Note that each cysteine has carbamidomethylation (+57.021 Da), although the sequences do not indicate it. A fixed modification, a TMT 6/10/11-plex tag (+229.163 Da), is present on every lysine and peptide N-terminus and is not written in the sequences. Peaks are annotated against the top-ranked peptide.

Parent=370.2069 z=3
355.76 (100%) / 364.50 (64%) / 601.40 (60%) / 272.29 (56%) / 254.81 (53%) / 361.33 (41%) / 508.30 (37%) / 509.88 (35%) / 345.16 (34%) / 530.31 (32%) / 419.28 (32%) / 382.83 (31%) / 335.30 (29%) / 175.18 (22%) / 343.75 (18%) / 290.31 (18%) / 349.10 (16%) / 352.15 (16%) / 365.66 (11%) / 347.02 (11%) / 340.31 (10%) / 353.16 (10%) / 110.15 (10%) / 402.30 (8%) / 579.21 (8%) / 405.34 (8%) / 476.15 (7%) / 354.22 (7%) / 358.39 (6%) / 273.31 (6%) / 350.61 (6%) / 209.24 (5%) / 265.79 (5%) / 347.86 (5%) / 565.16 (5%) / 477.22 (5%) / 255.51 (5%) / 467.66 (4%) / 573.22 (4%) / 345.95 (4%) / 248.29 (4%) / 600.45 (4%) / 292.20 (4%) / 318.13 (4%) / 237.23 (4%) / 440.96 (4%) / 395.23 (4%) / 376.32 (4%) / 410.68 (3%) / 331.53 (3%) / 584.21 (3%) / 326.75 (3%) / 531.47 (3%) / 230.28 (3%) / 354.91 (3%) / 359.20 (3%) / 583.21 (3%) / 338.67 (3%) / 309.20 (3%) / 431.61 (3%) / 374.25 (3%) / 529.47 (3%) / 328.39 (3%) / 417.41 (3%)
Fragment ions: 175.18: y1 +R; 272.29: y2 +P; 508.30: y4 +HV; 254.81: y4^2; 290.31: y5^2 +A; 382.83: y7^2 +GQ; 345.16: b1 +N[Deamidated]; 402.30: b2 +G; 530.31: b3 +Q; 601.40: b4 +A; 419.28: b6^2 +HV; 364.50: precursor-H2O^3; 110.15: Imm-H; 531.47: b3 isotope
Interpretation: N[Deamidated]GQAHVPR (firm, 99%)
Mass error: +0.1 ppm; Explained intensity: 50%; Backbone bonds with an ion: 6 of 7; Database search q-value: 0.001; Precursor neutral mass: 1107.599 Da; Order taken from the database: H5-V6

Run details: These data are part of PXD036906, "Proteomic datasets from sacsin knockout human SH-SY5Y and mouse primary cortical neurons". Organism of origin: Mus musculus. Cleaved with trypsin. Fragmentation was done with CID. MS2 resolution: low (0.5 m/z tolerance).